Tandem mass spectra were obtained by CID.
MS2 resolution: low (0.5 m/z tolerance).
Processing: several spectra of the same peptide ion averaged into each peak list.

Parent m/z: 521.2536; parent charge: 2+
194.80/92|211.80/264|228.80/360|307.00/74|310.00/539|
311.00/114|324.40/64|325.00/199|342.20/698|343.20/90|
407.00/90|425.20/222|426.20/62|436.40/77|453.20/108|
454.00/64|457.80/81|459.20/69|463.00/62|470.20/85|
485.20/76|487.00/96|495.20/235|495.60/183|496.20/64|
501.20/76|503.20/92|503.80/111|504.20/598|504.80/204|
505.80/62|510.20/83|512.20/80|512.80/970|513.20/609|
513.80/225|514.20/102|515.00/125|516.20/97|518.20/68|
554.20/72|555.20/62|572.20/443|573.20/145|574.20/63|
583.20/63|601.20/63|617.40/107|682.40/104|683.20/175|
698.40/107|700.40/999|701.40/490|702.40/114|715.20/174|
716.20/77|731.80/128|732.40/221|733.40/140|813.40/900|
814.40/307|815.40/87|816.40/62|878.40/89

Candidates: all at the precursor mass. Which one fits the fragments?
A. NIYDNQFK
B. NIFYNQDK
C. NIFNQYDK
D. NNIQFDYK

Candidate D: NNIQFDYK.

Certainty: 0.99
Assigned peaks:
* 310.00 = y_2
* 425.20 = y_3
* 572.20 = y_4
* 700.40 = y_5
* 813.40 = y_6
* 228.80 = b_2
* 342.20 = b_3
* 470.20 = b_4
* 617.40 = b_5
* 732.40 = b_6
* 554.20 = y_4-H2O
* 682.40 = y_5-H2O
* 325.00 = b_3-NH3
* 453.20 = b_4-NH3
* 715.20 = b_6-NH3
* 878.40 = b_7-NH3
* 512.20 = p-H2O++
* 513.20 = p-NH3++
* 426.20 = y_3 13C
* 573.20 = y_4 13C
* 701.40 = y_5 13C
* 716.20 = b_6-NH3 13C
* 814.40 = y_6 13C